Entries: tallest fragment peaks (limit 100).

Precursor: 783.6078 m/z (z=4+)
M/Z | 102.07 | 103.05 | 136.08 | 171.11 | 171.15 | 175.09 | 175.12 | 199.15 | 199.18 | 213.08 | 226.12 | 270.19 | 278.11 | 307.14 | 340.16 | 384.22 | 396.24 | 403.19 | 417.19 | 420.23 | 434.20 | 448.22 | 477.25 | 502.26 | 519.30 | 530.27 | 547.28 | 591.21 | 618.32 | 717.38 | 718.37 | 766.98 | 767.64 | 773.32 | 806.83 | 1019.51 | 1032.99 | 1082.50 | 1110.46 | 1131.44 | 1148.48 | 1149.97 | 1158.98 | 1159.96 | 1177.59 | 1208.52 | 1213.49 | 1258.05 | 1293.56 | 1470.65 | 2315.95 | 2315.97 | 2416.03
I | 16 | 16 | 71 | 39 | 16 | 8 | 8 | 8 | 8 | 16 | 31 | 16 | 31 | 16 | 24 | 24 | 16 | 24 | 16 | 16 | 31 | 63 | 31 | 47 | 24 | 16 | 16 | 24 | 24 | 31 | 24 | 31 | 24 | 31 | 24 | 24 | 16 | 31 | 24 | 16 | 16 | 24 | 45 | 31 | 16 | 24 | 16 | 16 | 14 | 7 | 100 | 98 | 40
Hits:
#1 LGYNVAVVPQNNGGHPNHDC(cam)GFC(cam)FLGC(cam)K - 90%
Monoisotopic mass: 3130.3960 Da | Measured neutral mass: 3130.402 Da | Residues the ladder does not order: L1-G2, Y3-N4, P9-D19, C20-F24, L25-G26, C27-K28
Assigned peaks:
imm(Y): 136.08
b2+: 171.11
y2+: 307.14
internal-PQN: 340.16
internal-NVAV: 384.22
internal-GYNV: 434.20
b4+: 448.22
y4+: 477.25
b5-NH3+: 530.27
b5+: 547.28
b6+: 618.32
b7+: 717.38
y9-NH3+: 1131.44
y9+: 1148.48
y20-NH3++: 1149.97
y20+: 2315.95

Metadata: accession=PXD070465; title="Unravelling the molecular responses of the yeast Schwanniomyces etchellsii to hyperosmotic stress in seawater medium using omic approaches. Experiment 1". Schwanniomyces etchellsii was grown in freshwater-based (YPD) or seawater-based (SW-YPD) medium and sampled at different growth stages. Proteomes were compared to find molecular features behind its halotolerance. Conditions of this sample: organism: Schwanniomyces etchellsii; strain: CECT 11406; material: yeast cells. Peptides were produced with trypsin as the protease. The instrument in this experiment was TripleTOF 6600+.